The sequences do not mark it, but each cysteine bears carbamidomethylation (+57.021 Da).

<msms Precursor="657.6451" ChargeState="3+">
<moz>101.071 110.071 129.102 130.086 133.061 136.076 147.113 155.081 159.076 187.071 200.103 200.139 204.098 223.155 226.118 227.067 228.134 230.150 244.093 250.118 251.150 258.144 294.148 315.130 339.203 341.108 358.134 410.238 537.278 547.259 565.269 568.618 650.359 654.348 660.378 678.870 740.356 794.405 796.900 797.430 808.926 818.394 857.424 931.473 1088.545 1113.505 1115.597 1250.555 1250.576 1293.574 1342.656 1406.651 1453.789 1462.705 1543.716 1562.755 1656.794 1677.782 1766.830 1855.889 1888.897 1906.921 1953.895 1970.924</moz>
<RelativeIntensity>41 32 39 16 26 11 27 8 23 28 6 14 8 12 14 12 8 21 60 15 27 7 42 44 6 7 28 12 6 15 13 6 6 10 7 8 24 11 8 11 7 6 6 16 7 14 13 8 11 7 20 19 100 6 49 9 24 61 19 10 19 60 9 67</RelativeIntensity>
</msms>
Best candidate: DAQLHLDDAVRAQEDM[+15.9949]K
Match probability: 50%
Also possible: DAQLHLDEAVRGQEDM[+15.9949]K, 40%
The evidence is split between these peptides.
What each peak is, taking the likeliest candidate:
Imm-Q: 101.07
Imm-H: 110.07
y1-H2O: 129.10
y1-NH3: 130.09
y1: 147.11
a2: 159.08
b2: 187.07
y2-CH4SO: 230.15
y2: 294.15
b3: 315.13
a5: 537.28
b5-H2O: 547.26
b5: 565.27
y11: 1293.57
y12-CH4SO: 1342.66
y12: 1406.65
y13: 1543.72
b14: 1562.76
y14: 1656.79
b15: 1677.78
y16: 1855.89
precursor: 1970.92

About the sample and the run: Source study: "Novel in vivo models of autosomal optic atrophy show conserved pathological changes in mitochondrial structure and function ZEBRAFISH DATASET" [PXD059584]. Organism of origin: Danio rerio. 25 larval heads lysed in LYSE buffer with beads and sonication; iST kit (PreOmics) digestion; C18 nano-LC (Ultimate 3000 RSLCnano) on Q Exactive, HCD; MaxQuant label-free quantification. Conditions of this sample: material: larval heads. The protease used was trypsin. The measurements were made on Q Exactive. Fragment m/z values are singly charged equivalents where a charge could be assigned, and as recorded otherwise.